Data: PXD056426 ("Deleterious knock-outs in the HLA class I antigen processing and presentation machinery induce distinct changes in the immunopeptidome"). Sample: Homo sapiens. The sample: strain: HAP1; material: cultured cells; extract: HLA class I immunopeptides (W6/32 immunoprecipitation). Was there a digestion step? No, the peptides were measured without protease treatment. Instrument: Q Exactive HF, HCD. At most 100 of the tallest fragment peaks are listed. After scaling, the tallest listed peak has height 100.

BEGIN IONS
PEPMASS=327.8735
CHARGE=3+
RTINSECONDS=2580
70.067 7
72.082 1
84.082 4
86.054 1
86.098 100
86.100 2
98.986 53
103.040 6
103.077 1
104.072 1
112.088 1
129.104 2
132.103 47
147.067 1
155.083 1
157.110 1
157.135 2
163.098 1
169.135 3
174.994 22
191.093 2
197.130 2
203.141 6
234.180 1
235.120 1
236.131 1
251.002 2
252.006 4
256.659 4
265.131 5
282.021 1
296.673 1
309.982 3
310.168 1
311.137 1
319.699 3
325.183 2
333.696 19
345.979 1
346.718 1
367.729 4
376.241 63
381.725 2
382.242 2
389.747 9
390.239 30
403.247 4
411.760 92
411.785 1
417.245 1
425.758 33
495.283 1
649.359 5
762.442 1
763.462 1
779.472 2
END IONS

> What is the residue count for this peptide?
It contains 9 residues.

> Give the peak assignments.
immonium L/I 86.10
y1 132.10
b8 2+ 425.76
b7 2+ 390.24
b6 2+ 333.70
immonium P 70.07
y2 203.14
b6-NH3 649.36
b4 2+ 256.66
b6-NH3 2+ 325.18
b7 779.47
b7-NH3 2+ 381.73
b8-NH3 2+ 417.25
b4-NH3 495.28
internal PG 155.08
b7-NH3 762.44
b5-NH3 2+ 296.67
immonium R-NH3 112.09

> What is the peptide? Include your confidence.
RAQRPGLAL (confidence 99%)

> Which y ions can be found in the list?
y1 and y2.

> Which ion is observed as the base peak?
That's immonium L/I at m/z 86.098, in other words the immonium ion of leucine or isoleucine.

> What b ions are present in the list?
b4, b6, b7 and b8.

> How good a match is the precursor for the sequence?
With a calculated m/z of 327.8699, the error comes to +10.9 ppm.